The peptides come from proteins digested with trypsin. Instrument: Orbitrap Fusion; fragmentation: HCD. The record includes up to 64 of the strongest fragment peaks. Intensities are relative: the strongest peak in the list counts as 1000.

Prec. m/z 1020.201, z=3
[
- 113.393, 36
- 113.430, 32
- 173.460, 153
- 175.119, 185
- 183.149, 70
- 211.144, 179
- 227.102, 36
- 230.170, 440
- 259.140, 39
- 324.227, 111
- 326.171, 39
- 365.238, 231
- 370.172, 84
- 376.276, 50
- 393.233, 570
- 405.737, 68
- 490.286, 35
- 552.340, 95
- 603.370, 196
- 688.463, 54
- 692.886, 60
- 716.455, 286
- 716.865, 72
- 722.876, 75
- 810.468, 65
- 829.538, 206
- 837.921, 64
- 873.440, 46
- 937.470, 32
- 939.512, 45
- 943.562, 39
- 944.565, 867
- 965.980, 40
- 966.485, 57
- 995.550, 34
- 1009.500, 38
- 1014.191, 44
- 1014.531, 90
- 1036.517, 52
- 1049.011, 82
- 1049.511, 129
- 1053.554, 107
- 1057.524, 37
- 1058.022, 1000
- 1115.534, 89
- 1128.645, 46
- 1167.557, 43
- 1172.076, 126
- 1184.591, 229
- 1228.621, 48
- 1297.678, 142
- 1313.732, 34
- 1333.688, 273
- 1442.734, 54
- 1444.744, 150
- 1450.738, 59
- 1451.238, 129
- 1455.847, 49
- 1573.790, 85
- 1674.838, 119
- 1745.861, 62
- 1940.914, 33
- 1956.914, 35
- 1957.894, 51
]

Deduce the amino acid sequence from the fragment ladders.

For the precursor at m/z 1020.201 in charge state 3+, the neutral mass is 3057.581 Da.

Series: y; read from: C-terminus; start: water plus a proton (19.018):
y1 175.119: +156.101 = R
y 810.468: +635.349 = a stretch that the mass alone does not identify
y 939.512: +129.044 = E
y 1053.554: +114.042 = N
y 1184.591: +131.037 = M
y 1297.678: +113.087 = L/I
y 1444.744: +147.066 = F
y 1573.790: +129.046 = E
y 1674.838: +101.048 = T
y 1745.861: +71.023 = A
How far from the last y ion to MH+? 1312.73 = a stretch that the mass alone does not identify

b series read N-terminus first; origin at a proton (1.007):
b1 393.233: +392.226 = Y with the terminal +229.16
b2 490.286: +97.053 = P
b3 603.370: +113.084 = L/I
b4 716.455: +113.085 = L/I
b5 829.538: +113.083 = L/I
b6 944.565: +115.027 = D
b8 1128.645: +184.080 = a gap (could be P + S, in either order)
b10 1313.732: +185.087 = a gap (could be A + N, or G + Q, in either order)

From these steps alone: (+229.16)-YPLLLD(184.080 Da)(185.087 Da)ATEFLMNE(635.349 Da)R. L stands for leucine or isoleucine, which have the same mass.

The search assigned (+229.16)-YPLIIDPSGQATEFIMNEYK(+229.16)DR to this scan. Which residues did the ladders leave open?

PS weighs 184.085, for the gap of 184.080.
GQ weighs 185.080, for the gap of 185.087.
YK(+229.16)D weighs 635.348, for the gap of 635.349.
The whole peptide comes to 3057.589 Da, against 3057.581 measured.

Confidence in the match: confident, 99%
Fragment assignments: 1058.022 is y16++ | 944.565 is b6 | 393.233 is b1 | 230.170 is cleaved tag | 716.455 is b4 | 1333.688 is y21++ | 365.238 is a1 | 1184.591 is y7 | 829.538 is b5 | 603.370 is b3 | 175.119 is y1 | 211.144 is int. PL | 1444.744 is y9 | 1297.678 is y8 | 1049.511 is y16-NH3++ | 1172.076 is y18++ | 1674.838 is y11 | 324.227 is int. PLI | 1053.554 is y6 | 552.340 is int. PLIID | 1014.531 is parent-NH3+++ | 1115.534 is y17++ | 1573.790 is y10 | 370.172 is int. PSGQ | 1049.011 is y16-H2O++ | 722.876 is y9++ | 183.149 is int. PL-CO | 405.737 is y4++ | 810.468 is y4 | 837.921 is y11++ | 1745.861 is y12 | 966.485 is y14++ iso1 | 1442.734 is b21++ | 688.463 is a4 | 1036.517 is y6-NH3 | 1228.621 is y19++ | 1128.645 is b8 | 873.440 is y12++ | 939.512 is y5 | 1014.191 is parent-H2O+++ | 1167.557 is y7-NH3 | 965.980 is y14++ | 326.171 is int. IDP | 1009.500 is y15++ | 490.286 is b2 | 1313.732 is b10 | 937.470 is y13++